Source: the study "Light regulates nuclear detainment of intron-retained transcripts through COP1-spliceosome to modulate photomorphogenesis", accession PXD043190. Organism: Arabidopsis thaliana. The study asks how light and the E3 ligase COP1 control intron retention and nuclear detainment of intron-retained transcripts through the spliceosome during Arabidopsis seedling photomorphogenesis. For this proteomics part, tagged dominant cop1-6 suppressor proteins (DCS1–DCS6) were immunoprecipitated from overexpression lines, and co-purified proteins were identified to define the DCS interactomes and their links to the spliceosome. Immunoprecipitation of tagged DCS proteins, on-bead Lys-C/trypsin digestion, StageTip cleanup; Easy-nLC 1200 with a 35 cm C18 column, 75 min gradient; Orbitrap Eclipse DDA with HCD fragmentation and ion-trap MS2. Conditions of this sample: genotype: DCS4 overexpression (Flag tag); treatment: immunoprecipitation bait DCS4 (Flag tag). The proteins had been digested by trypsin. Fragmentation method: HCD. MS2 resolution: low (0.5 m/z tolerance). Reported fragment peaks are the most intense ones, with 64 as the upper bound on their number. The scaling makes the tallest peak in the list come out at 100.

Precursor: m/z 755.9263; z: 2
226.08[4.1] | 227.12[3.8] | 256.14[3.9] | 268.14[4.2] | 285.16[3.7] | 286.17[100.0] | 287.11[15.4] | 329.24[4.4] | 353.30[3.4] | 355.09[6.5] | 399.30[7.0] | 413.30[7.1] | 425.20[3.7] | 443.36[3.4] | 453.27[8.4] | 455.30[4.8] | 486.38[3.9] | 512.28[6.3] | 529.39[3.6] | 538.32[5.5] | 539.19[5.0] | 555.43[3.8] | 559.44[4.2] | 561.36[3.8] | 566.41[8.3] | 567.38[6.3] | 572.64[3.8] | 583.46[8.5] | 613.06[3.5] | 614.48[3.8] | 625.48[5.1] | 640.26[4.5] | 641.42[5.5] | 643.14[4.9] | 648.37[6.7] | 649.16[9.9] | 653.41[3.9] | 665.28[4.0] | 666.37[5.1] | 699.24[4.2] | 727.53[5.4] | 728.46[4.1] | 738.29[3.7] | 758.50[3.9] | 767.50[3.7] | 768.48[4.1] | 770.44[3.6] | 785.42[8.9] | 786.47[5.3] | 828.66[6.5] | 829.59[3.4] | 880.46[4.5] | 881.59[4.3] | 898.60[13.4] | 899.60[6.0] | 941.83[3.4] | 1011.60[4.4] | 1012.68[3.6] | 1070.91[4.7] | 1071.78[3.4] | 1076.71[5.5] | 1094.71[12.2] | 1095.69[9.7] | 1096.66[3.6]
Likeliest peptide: QGVQGISDIITIPGL
Chance of being right: 99%
Mods: none
Elemental formula: C67H115N17O22
Theoretical neutral mass: 1509.8403 Da
Precursor mass error: -1.5 ppm
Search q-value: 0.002
Taxon: Arabidopsis thaliana
Precursor neutral mass: 1509.838 Da
Peptide ends: one end was not made by the enzyme
Order not fixed by the main ion series: Q1-V3, G5-I6, S7-D8, P13-L15
Marked peaks: 285.16 is b3, 286.17 is y3, 399.30 is y4, 413.30 is b4, 453.27 is b5-NH3, 555.43 is a6, 566.41 is b6-NH3, 583.46 is b6, 653.41 is b7-NH3, 767.50 is b8-H2O, 768.48 is b8-NH3, 785.42 is b8, 786.47 is b8 13C, 880.46 is b9-H2O, 898.60 is b9, 899.60 is b9 13C, 1011.60 is b10, 1094.71 is b11-H2O, 1095.69 is b11-H2O 13C